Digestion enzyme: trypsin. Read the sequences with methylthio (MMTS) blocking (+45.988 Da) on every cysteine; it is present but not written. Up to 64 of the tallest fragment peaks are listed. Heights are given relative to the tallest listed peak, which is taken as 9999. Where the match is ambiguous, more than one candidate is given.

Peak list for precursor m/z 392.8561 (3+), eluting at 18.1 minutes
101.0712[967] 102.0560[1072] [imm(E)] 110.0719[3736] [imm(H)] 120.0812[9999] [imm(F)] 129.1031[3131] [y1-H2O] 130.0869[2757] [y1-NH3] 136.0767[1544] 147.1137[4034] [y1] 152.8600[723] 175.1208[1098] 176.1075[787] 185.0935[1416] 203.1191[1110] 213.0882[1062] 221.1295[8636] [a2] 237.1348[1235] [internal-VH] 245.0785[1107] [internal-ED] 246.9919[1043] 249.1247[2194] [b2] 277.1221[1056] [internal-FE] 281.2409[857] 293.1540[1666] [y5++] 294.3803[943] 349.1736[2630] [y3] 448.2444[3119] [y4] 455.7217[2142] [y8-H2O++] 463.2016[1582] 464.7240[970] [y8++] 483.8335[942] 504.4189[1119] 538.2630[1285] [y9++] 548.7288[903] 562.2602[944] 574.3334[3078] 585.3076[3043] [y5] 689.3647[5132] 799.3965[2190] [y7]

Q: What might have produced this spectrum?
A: TFEDVHVSDK - high

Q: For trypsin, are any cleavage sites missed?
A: There are none.

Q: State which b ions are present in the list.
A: b2.

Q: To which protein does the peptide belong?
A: Succinate dehydrogenase [ubiquinone] flavoprotein subunit 2, mitochondrial (YJL045W, P47052), residues 532 to 541.

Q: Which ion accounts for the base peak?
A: The peak at m/z 120.0812 is assigned to imm(F), which represents the immonium ion of phenylalanine.